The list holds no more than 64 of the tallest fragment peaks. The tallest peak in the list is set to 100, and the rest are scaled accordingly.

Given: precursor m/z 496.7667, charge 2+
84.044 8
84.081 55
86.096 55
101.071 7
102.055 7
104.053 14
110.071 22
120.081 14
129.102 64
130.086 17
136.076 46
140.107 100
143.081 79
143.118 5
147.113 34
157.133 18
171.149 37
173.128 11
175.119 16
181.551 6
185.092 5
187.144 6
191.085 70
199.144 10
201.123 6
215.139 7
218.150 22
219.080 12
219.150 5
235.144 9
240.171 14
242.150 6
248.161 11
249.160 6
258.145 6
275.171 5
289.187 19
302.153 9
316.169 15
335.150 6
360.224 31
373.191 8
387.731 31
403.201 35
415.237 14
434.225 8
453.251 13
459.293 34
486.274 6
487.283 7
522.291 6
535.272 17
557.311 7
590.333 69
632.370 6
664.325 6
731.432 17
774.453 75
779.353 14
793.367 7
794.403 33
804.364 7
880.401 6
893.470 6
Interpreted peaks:
147.113 y1 +K
218.150 y2 +A
289.187 y3 +A
360.224 y4 +A
459.293 y5 +V
590.333 y6 +M
774.453 y7 +K(prop)
387.731 y7++
453.251 y8++ +M
219.080 b2 +SM
403.201 b3 +K(prop)
129.102 y1-H2O
130.086 y1-NH3
201.123 y2-NH3
191.085 a2
242.150 VAA internal
302.153 MVA internal
373.191 MVAA internal
415.237 K(prop)MV internal
486.274 K(prop)MVA internal
84.081 immonium K-NH3
104.053 immonium M
Peptide call: SMK(prop)MVAAAK
Confidence in the match: 0.90
Lower-ranked matches: n/a
Formula: C42H77N11O12S2
Precursor error: -0.6 ppm
Explained intensity: 48%
Bond coverage: 8 of 8
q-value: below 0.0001
Protein: ATP synthase F(1) complex subunit gamma, mitochondrial (ATP5F1C, P36542)
Protein's organism: Homo sapiens
Residues whose order the peaks leave open: none

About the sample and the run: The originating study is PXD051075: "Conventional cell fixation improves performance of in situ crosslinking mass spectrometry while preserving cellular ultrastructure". The study covers Escherichia coli and Homo sapiens. Experimental condition: strain: A549; material: cells; treatment: 4% formaldehyde fixation; dose: 1 mM labeling reagent; time: 30 min labeling; medium: Ham's F-12K with 10% FBS. Digestion protease: trypsin. MS instrument: Orbitrap Eclipse | fragmentation: HCD.